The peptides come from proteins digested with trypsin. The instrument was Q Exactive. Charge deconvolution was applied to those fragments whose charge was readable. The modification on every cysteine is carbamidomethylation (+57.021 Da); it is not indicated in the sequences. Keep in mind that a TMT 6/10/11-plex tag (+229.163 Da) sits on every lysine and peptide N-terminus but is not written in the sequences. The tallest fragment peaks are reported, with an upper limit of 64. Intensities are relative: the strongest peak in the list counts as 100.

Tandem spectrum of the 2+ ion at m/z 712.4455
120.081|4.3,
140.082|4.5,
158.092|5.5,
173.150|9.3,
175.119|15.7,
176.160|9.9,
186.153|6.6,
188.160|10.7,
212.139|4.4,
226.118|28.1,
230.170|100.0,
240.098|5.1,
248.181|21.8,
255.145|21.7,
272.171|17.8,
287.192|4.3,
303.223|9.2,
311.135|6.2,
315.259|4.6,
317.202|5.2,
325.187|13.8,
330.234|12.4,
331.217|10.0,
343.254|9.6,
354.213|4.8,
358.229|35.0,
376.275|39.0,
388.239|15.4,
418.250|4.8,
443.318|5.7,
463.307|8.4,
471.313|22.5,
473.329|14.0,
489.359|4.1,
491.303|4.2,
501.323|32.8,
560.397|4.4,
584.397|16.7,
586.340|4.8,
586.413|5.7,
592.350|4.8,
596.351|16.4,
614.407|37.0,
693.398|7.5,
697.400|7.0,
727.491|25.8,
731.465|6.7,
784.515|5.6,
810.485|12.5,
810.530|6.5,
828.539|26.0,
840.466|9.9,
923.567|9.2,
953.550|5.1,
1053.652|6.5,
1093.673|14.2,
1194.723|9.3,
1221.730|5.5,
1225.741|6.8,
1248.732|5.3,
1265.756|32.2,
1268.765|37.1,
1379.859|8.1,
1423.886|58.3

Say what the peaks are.
230.170 (whole tag), 1423.886 (parent), 614.407 (b4), 501.323 (b3), 828.539 (b6), 727.491 (b5), 255.145 (y2-NH3), 272.171 (y2), 596.351 (y5), 175.119 (y1), 388.239 (b2), 1093.673 (y10), 473.329 (a3), 325.187 (internal-PQV), 810.485 (y7), 331.217 (b1), 303.223 (a1), 923.567 (y8), 697.400 (y6), 810.530 (b6-H2O), 1053.652 (b8), 586.413 (a4), 158.092 (y1-NH3), 354.213 (y3-NH3)

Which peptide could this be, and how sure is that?
- TGLILTPQVPR [confident, 99%]

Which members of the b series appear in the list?
b1, b2, b3, b4, b5, b6 and b8.

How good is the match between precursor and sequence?
Referenced to the computed m/z of 712.4453, the error is +0.2 ppm.

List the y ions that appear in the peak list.
y1, y2, y5, y6, y7, y8 and y10.